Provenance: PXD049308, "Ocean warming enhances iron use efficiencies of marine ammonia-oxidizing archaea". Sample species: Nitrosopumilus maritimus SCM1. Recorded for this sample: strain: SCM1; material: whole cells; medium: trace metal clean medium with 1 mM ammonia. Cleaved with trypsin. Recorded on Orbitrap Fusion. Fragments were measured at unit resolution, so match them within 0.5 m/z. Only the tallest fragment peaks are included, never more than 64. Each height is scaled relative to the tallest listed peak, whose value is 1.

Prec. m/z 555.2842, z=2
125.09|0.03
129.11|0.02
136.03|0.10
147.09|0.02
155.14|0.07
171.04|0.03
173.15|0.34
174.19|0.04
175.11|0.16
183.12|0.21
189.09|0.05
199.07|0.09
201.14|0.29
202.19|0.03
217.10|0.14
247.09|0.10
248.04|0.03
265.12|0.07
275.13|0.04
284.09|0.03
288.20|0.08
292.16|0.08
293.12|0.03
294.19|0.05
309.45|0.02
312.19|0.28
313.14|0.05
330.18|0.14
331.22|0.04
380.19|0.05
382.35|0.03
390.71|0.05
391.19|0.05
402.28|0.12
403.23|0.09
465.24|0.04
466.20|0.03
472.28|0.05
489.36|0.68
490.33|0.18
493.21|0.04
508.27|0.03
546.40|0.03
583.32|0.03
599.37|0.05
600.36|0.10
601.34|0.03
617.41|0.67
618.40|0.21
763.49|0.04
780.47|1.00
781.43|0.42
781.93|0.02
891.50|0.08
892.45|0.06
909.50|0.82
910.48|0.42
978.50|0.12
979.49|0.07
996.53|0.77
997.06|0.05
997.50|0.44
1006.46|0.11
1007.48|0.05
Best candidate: LSEYQSNIR, firm, 99%
Modified residues: none
Chemical formula: C47H76N14O17
Error: +2.3 ppm
Matched intensity: 78%
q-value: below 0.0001
Protein match: Chemotaxis protein (Nmar_0445, A9A5E2)
Species: Nitrosopumilus maritimus
Neutral mass: 1108.554 Da
Order not fixed by the main ion series: none
Peak identities: 780.47 (y6), 909.50 (y7), 996.53 (y8), 489.36 (y4), 617.41 (y5), 910.48 (y7 iso1), 781.43 (y6 iso1), 173.15 (a2), 201.14 (b2), 312.19 (b3-H2O), 618.40 (y5 iso1), 183.12 (b2-H2O), 490.33 (y4 iso1), 175.11 (y1), 330.18 (b3), 402.28 (y3), 978.50 (y8-H2O), 136.03 (immonium Y), 600.36 (y5-NH3), 891.50 (y7-H2O), 288.20 (y2), 472.28 (y4-NH3), 390.71 (y6++), 599.37 (y5-H2O), 493.21 (b4), 465.24 (a4), 763.49 (y6-NH3), 546.40 (prec-H2O++), 601.34 (y5-NH3 iso1)